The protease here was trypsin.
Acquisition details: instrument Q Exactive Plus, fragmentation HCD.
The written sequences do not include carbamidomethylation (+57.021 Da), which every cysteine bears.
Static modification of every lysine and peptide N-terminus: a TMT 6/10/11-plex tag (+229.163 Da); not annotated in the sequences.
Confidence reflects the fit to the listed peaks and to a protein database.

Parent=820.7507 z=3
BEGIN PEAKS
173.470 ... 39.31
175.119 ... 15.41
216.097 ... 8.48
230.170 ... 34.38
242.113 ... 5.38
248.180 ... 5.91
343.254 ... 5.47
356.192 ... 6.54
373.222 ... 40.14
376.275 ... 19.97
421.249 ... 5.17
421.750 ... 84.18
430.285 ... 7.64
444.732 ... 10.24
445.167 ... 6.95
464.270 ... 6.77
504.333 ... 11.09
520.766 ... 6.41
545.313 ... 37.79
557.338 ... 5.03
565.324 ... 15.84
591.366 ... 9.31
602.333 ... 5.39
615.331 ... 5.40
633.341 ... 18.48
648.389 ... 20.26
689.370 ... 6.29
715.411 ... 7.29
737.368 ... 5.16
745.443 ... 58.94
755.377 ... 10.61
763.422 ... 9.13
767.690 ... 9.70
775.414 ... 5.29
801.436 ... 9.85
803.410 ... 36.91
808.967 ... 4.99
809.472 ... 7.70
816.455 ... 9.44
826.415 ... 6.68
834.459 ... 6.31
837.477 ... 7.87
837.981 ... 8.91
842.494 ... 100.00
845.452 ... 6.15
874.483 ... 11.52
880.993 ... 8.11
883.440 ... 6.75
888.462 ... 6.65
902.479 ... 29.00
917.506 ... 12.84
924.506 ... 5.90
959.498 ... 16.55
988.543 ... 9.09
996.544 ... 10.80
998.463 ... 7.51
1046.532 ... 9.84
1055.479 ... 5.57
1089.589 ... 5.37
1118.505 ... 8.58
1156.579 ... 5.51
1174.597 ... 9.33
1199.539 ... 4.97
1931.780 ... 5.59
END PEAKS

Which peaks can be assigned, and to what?
376.275 [y1] | 504.333 [y2] | 591.366 [y3] | 648.389 [y4] | 745.443 [y5] | 373.222 [y5^2] | 842.494 [y6] | 421.750 [y6^2] | 343.254 [b1] | 430.285 [b2] | 545.313 [b3] | 602.333 [b4] | 689.370 [b5] | 803.410 [b6] | 902.479 [b7] | 959.498 [b8] | 1046.532 [b9] | 1174.597 [b10] | 1156.579 [b10-H2O] | 775.414 [a6] | 874.483 [a7] | 216.097 [SQ internal] | 242.113 [PGS internal] | 445.167 [SQND internal] | 230.170 [intact tag]

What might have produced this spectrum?
ISN(+0.98)GSNVGSQNDNTPPGSQK (confidence 0.99)

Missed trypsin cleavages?
It has none.

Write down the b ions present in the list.
b1, b2, b3, b4, b5, b6, b7, b8, b9 and b10.